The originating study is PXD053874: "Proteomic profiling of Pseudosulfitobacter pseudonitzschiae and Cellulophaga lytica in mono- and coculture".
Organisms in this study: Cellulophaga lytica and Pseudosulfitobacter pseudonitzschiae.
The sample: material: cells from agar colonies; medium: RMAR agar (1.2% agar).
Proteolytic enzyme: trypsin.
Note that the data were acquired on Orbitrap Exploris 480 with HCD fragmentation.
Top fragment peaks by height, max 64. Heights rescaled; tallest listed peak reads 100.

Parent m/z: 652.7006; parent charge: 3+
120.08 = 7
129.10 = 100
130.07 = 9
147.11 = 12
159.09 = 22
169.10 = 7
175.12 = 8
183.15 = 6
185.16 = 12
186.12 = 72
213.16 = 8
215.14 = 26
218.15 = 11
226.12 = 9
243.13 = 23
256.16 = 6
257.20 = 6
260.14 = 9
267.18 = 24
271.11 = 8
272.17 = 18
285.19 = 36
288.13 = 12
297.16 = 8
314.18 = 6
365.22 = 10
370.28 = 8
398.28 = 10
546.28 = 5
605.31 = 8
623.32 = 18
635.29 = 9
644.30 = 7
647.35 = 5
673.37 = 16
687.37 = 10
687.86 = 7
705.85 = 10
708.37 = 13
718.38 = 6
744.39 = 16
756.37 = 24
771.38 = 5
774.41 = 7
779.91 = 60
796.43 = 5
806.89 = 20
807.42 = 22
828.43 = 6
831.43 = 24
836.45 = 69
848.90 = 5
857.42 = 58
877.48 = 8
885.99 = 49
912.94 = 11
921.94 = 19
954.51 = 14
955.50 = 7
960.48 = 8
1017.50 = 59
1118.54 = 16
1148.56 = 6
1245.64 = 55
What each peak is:
147.11	y1 +K
218.15	y2 +A
365.22	y3 +F
708.37	y6 +NTQ
954.51	y8 +FV
546.28	y9²⁺ +H
1245.64	y11 +PG
623.32	y11²⁺
687.37	y12²⁺ +K
744.39	y13²⁺ +N
779.91	y14²⁺ +A
836.45	y15²⁺ +I
885.99	y16²⁺ +V
186.12	b2 +GK
285.19	b3 +V
398.28	b4 +I
796.43	b15²⁺
129.10	y1-H2O
877.48	y16-NH3²⁺
169.10	b2-NH3
267.18	b3-H2O
673.37	b13-NH3²⁺
257.20	a3
370.28	a4
185.16	int(VI-CO)
213.16	int(VI)
314.18	int(ANK)
120.08	immonium F
Candidates, best first:
1. GKVIANKPGHFVNTQFAK, probability 99%
Error: +3.0 ppm; Share of listed intensity explained: 57%; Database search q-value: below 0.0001; Source protein: Multifunctional fusion protein (fabZ, F0RCQ3); Position in protein: 283-300; Taxon: Cellulophaga lytica; Precursor neutral mass: 1955.080 Da; Residues the ladder does not order: G1-K2, P8-G9, F11-V12, N13-Q15
Further peaks fit a co-eluting peptide: WTGEGTSNTVPR [z=2] - y1 175.12, y2 272.17, b2 288.13, y7 774.41, y8 831.43, y9 960.48, y10 1017.50, y11 1118.54